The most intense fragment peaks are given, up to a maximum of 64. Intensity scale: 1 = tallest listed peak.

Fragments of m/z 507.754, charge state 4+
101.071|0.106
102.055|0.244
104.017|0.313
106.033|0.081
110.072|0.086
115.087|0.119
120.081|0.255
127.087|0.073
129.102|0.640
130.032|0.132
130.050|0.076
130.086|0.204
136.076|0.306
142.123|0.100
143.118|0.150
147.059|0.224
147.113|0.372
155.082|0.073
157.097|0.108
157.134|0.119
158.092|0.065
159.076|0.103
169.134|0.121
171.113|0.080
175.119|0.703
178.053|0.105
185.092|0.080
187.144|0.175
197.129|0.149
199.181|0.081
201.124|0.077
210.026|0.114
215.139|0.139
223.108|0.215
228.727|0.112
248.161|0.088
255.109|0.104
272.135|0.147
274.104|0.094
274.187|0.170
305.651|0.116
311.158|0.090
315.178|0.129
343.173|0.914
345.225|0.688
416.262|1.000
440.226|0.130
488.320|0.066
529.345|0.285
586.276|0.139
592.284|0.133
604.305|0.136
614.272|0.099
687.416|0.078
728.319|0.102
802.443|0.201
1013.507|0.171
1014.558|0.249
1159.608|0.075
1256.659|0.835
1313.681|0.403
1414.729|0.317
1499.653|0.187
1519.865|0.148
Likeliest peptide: DRAPC(+71.04)TGPSREEELAAVR
Conf.: high
Modifications: propionamide on C5
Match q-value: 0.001
Source protein: Multiple myeloma tumor-associated protein 2 homolog (Mmtag2, Q99LX5)
Protein positions: 54-71
Order not fixed by the main ion series: D1-R2, S9-E13
Annotated peaks: 175.119 y1; 274.187 y2; 345.225 y3; 416.262 y4; 529.345 y5; 1159.608 y10; 1256.659 y11; 1313.681 y12; 1414.729 y13; 272.135 b2; 343.173 b3; 440.226 b4; 614.272 b5; 1499.653 b13; 158.092 y1-NH3; 255.109 b2-NH3; 315.178 a3; 586.276 a5; 127.087 GP-CO internal; 143.118 AV-CO internal; 155.082 GP internal; 157.097 PS-CO internal; 159.076 TG internal; 171.113 AV internal; 185.092 PS internal; 728.319 PSREEE internal; 102.055 imm E

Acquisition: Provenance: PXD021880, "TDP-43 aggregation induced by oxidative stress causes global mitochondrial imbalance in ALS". Biological source: Mus musculus. Protease for the digest: trypsin. The peptides were measured on Q Exactive HF. Note that fragments of known charge are reported as if singly charged.